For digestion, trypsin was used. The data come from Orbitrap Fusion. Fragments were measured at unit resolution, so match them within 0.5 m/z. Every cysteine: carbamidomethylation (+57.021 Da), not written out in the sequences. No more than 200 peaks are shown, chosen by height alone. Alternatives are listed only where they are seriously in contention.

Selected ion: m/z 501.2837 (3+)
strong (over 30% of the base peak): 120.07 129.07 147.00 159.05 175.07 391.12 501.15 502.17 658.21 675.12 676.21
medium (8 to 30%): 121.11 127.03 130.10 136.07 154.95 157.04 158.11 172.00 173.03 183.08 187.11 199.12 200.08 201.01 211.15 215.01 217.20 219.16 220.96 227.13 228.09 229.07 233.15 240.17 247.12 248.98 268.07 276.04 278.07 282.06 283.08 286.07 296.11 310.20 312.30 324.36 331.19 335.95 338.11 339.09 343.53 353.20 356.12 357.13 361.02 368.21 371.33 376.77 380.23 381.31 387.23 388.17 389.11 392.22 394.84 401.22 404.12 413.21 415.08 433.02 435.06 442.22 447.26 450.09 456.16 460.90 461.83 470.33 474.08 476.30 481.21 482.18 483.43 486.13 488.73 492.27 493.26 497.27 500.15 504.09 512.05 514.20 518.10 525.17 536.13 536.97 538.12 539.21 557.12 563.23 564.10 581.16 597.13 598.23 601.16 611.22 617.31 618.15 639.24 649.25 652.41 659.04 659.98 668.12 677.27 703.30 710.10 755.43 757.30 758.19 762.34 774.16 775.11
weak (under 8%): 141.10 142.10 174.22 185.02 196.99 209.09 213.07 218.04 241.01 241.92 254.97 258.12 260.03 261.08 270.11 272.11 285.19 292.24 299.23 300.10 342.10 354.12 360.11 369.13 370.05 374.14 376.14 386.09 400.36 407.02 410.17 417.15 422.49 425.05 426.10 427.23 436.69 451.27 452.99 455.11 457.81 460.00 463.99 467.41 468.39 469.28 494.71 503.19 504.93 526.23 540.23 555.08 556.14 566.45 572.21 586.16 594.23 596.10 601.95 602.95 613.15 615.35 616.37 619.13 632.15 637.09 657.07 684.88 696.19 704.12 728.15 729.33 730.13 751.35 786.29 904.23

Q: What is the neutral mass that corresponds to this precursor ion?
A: 1500.829 Da, i.e. (m/z − 1.00728) × 3.

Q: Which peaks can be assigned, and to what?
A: 175.07 y1 +R, 391.12 y3 +SE, 675.12 y6 +GNI, 154.95 b2 +GP, 268.07 b3 +I, 157.04 y1-H2O, 658.21 y6-NH3, 563.23 b6-H2O, 127.03 a2, 120.07 imm. F, 659.04 y6-NH3 13C, 676.21 y6 13C

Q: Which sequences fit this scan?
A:
  GPIITVFVGNISER	0.99